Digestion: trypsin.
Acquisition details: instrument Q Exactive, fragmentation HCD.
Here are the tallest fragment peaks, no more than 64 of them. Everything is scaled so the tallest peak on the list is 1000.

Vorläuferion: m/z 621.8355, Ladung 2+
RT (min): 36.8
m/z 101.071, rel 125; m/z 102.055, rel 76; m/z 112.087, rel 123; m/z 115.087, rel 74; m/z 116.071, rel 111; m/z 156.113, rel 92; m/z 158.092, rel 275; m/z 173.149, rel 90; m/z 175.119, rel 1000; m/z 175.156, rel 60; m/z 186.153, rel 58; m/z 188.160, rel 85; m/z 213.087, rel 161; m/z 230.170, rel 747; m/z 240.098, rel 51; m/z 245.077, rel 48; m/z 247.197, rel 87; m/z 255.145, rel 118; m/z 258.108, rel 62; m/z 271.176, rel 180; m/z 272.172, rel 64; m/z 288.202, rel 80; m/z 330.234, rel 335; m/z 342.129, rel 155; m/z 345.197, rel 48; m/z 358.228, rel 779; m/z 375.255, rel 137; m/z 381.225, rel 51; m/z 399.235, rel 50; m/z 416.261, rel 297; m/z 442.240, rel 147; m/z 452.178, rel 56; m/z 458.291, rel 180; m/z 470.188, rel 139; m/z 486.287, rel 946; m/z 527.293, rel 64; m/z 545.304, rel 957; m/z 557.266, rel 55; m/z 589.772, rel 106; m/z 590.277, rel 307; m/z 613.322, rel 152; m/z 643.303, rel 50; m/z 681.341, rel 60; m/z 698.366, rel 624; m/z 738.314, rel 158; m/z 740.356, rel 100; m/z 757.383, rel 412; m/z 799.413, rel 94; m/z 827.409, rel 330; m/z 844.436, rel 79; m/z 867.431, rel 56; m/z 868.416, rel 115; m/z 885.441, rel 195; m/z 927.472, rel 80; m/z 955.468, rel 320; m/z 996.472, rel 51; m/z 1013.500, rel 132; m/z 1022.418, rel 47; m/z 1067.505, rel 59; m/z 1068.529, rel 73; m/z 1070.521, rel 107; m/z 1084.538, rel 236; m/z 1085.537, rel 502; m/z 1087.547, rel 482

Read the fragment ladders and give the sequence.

The precursor has m/z 621.8355 and charge 2+, which gives a neutral mass of 1241.656 Da.

y ions in order from the C-terminus, measured from water plus a proton (19.018):
y1 175.119: +156.101 = R
y2 288.202: +113.083 = L/I
y3 416.261: +128.059 = Q
y4 545.304: +129.043 = E
y6 757.383: +212.079 = maybe D + P; order not shown
y7 885.441: +128.058 = Q
Mass difference, last y ion to MH+: 357.22 = Q with the terminal +229.16

From the N-terminus, the b series, with one proton (1.007) as its origin:
b1 358.228: +357.221 = Q with the terminal +229.16
b2 486.287: +128.059 = Q
b4 698.366: +212.079 = maybe D + P; order not shown
b5 827.409: +129.043 = E
b6 955.468: +128.059 = Q
Beyond the last b ion, up to the whole peptide (MH+, less water): 269.19 = maybe L/I + R; order not shown

That gives [+229.1629]-QQ<gap 212.079>EQLR; these steps do not settle the rest. Any L could be I.

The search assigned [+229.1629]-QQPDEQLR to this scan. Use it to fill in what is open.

- PD: calculated 212.080, observed 212.079
Whole peptide: calculated 1241.657 Da, measured 1241.656.

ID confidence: near certain
Identified fragments: 175.119 = y1, 288.202 = y2, 416.261 = y3, 545.304 = y4, 757.383 = y6, 885.441 = y7, 358.228 = b1, 486.287 = b2, 698.366 = b4, 827.409 = b5, 955.468 = b6, 158.092 = y1-NH3, 271.176 = y2-NH3, 399.235 = y3-NH3, 527.293 = y4-H2O, 643.303 = y5-NH3, 740.356 = y6-NH3, 867.431 = y7-H2O, 868.416 = y7-NH3, 681.341 = b4-NH3, 330.234 = a1, 458.291 = a2, 799.413 = a5, 927.472 = a6, 613.322 = prec-NH3^2, 213.087 = int(PD), 240.098 = int(EQ-H2O), 245.077 = int(DE), 258.108 = int(EQ), 342.129 = int(PDE), 470.188 = int(QPDE), 101.071 = imm Q, 102.055 = imm E, 112.087 = imm R-NH3, 230.170 = whole tag